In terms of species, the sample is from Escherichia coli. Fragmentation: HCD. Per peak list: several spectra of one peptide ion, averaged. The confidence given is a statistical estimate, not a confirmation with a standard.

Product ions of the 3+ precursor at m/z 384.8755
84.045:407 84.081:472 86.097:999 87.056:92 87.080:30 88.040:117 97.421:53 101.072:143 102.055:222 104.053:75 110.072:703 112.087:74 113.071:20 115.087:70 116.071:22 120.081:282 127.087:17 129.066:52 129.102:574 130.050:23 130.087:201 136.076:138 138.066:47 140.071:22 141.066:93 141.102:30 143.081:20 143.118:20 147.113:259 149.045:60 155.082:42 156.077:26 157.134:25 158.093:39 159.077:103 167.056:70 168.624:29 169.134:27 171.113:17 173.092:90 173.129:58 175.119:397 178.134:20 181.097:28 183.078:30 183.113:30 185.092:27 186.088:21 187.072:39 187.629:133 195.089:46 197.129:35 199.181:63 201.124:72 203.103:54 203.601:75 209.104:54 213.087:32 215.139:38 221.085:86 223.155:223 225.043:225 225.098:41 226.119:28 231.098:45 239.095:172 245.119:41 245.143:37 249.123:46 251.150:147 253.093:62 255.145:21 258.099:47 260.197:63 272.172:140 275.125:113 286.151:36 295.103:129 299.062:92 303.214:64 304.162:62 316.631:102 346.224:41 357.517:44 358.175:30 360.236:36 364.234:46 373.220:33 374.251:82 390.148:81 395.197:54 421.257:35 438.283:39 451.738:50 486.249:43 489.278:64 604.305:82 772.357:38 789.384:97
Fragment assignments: {"y1": 175.119, "y2": 303.214, "y3": 374.251, "y3^2": 187.629, "y4": 489.278, "y4^2": 245.143, "y5": 604.305, "y7": 789.384, "y7^2": 395.197, "y8^2": 451.738, "b2": 251.150, "b3": 364.234, "b4": 421.257, "y1-17": 158.093, "y6-17^2": 358.175, "y7-17": 772.357, "b3-18": 346.224, "a2": 223.155, "imm. Q-17": 84.045, "imm. K-17": 84.081, "imm. L/I": 86.097, "imm. D": 88.040, "imm. Q": 101.072, "imm. H": 110.072, "imm. R-17": 112.087}
Candidates:
  HIIGQDN[Deamidated]AKR (99%)
Mods: deamidation on N7; Chemical formula: C48H81N17O16; Theoretical neutral mass: 1151.6047 Da; Cleavages seen: 8 of 9; Protein: ATP-dependent protease ATPase subunit HslU (hslU, P0A6H5); Residues: 16-25; Organism: Escherichia coli; Order not shown by the fragments: H1-I2